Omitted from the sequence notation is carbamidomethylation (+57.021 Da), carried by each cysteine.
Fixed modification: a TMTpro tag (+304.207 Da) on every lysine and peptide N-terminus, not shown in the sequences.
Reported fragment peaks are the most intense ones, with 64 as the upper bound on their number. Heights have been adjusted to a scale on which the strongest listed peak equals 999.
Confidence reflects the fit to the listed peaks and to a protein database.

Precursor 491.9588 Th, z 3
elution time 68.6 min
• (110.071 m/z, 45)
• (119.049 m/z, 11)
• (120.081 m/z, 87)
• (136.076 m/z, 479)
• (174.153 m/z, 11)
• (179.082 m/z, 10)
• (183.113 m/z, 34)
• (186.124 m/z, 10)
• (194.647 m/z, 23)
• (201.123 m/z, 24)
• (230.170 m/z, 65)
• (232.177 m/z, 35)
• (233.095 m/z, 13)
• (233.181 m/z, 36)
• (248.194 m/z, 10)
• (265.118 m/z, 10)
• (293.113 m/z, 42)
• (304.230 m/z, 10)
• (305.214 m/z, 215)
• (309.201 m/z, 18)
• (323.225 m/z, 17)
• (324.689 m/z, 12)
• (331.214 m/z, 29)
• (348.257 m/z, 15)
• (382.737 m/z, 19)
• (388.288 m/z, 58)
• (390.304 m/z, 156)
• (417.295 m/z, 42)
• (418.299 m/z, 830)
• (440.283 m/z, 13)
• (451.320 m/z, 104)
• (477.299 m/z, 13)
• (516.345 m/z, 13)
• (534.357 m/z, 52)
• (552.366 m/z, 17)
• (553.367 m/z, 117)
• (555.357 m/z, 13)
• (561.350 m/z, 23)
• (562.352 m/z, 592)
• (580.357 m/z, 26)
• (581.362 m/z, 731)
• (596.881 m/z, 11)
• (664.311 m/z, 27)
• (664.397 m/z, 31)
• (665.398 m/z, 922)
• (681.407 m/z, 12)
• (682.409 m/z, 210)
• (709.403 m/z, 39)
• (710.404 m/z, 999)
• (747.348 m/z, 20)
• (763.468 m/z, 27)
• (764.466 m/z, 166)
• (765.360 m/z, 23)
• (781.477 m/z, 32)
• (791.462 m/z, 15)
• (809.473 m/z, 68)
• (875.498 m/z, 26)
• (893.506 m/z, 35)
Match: LYEVMT(-18.01)K, very likely
Modifications: dehydration on T6; Share of listed intensity explained: 78%; Bond coverage: 6 of 6; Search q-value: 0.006; Protein match: Amphiphysin (Amph, O08838); Measured neutral mass: 1472.855 Da
Ion assignments: 136.08 (immonium Y) | 265.12 (YE-28 internal) | 293.11 (YE internal) | 305.21 (cleaved tag) | 324.69 (y(3)-17^2) | 382.74 (y(4)^2) | 390.30 (a(1)) | 418.30 (b(1)) | 451.32 (y(1)) | 516.35 (y(2)-18) | 534.36 (y(2)) | 553.37 (a(2)) | 581.36 (b(2)) | 665.40 (y(3)) | 682.41 (a(3)) | 710.40 (b(3)) | 764.47 (y(4)) | 781.48 (a(4)) | 791.46 (b(4)-18) | 809.47 (b(4)) | 875.50 (y(5)-18) | 893.51 (y(5))

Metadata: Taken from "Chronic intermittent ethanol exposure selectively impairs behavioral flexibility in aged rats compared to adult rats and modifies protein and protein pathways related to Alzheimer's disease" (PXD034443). The sample comes from Rattus norvegicus. Cleaved with trypsin. MS instrument: Q Exactive HF.